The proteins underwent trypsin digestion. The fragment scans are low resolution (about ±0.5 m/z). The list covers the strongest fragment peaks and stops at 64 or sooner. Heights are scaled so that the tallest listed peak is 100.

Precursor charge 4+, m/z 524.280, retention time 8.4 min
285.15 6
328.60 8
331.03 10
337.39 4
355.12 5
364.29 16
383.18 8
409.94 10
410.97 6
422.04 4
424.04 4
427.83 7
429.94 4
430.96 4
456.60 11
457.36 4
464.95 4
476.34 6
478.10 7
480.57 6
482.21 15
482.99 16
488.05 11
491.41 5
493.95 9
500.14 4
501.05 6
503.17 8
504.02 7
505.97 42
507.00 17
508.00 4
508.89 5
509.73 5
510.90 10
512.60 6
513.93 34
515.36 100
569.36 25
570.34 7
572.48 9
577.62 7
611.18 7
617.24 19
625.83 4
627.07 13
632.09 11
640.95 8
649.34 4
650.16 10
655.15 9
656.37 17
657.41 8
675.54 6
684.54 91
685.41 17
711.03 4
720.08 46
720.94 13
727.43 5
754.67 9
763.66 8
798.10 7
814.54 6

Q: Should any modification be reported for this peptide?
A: No, nothing to report.

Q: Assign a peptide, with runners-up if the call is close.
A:
#1 MGIKTVAIHSDVDASSVHVK 99%

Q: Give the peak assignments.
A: 364.29: y7++, 383.18: y3, 482.21: y4, 510.90: b10-H2O++, 569.36: y5, 570.34: y5 13C, 572.48: y11++, 617.24: b18+++, 627.07: b12++, 640.95: y12++, 650.16: b19+++, 655.15: y19+++, 656.37: y6, 657.41: y6 13C, 684.54: b13++, 720.08: b14++, 727.43: y7, 763.66: b15++, 814.54: b8

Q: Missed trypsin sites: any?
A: The peptide has 1, after K4.